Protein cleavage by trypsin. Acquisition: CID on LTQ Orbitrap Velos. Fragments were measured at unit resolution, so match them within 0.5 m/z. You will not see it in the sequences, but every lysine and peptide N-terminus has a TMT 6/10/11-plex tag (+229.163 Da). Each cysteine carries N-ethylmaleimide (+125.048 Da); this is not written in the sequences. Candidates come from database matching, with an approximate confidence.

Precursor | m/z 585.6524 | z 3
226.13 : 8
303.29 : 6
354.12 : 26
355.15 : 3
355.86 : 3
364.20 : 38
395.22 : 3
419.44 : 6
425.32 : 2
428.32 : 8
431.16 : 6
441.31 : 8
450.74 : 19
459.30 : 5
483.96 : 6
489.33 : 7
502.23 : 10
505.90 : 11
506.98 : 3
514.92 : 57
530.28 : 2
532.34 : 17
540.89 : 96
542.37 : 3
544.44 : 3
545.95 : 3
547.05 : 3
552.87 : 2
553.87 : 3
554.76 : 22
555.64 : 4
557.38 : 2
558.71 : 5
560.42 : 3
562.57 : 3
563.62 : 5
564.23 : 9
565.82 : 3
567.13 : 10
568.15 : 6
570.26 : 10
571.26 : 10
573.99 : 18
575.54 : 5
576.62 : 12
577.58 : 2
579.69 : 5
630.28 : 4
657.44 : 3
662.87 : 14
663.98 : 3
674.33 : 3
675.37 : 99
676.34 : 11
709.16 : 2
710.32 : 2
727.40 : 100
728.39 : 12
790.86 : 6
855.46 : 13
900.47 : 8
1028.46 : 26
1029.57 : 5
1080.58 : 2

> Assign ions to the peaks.
- 303.29: y2 +QR
- 431.16: y3 +Q
- 502.23: y4 +A
- 630.28: y5 +Q
- 727.40: y6 +P
- 364.20: y6^2
- 855.46: y7 +Q
- 428.32: y7^2
- 1080.58: y9 +PQ
- 540.89: y9^2
- 489.33: b3 +SAT
- 675.37: b5 +VS
- 900.47: b7 +PQ
- 450.74: b7^2
- 1028.46: b8 +Q
- 514.92: b8^2
- 662.87: b11^2 +PQA
- 790.86: b13^2 +QQ
- 570.26: b4-H2O
- 657.44: b5-H2O
- 505.90: b8-H2O^2
- 554.76: b9-H2O^2 or b9-NH3^2
- 676.34: b5 M+1
- 728.39: y6 M+1
- 1029.57: b8 M+1

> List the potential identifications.
1. SATVSPQQPQAQQR: 0.99

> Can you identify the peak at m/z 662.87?
m/z 662.87 is identified as b11^2, representing the first 11 residues (SATVSPQQPQA), charge 2+.

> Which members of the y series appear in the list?
y2, y3, y4, y5, y6, y7 and y9.